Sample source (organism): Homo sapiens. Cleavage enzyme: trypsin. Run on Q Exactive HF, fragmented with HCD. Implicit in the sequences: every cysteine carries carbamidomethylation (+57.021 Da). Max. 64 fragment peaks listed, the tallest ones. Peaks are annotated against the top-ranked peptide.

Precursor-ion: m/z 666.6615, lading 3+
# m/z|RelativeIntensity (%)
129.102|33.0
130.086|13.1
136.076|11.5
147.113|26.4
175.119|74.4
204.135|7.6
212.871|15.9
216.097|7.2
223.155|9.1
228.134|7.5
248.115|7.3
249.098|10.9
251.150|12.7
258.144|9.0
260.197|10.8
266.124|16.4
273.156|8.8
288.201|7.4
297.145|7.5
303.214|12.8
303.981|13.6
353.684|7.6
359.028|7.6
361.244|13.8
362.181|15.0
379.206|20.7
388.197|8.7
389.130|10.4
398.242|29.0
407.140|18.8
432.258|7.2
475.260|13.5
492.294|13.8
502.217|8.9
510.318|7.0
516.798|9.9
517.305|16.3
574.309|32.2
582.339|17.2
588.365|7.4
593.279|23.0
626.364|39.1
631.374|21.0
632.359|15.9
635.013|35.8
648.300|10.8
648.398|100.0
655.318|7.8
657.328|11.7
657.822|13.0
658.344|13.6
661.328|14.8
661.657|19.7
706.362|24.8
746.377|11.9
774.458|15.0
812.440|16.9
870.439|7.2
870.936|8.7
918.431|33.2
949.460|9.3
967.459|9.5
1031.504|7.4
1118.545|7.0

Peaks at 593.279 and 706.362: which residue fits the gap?
The residue mass of leucine or isoleucine (L/I) is 113.084, which matches the gap of 113.083.

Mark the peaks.
y1 +R 175.119; y2 +K 303.214; y3 +E 432.258; y6 +AQD 746.377; y8 +GD 918.431; y9 +L 1031.504; y10 +S 1118.545; b2 +HI 251.150; b5 +NNN 593.279; b5++ 297.145; b6 +L 706.362; b6++ 353.684; b9 +SSS 967.459; y5-H2O 657.328; b7-H2O++ 388.197; a2 223.155; SLG internal 258.144

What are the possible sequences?
1) HINNNLSSSLGDAQDEKR, near certain

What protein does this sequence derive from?
Protein FAM171B (FAM171B, Q6P995), residues 496 to 513.

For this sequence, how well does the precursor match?
The error is +3.2 ppm, given a calculated m/z of 666.6594.

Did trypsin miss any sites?
Cleavage did not occur after K17; the total is 1.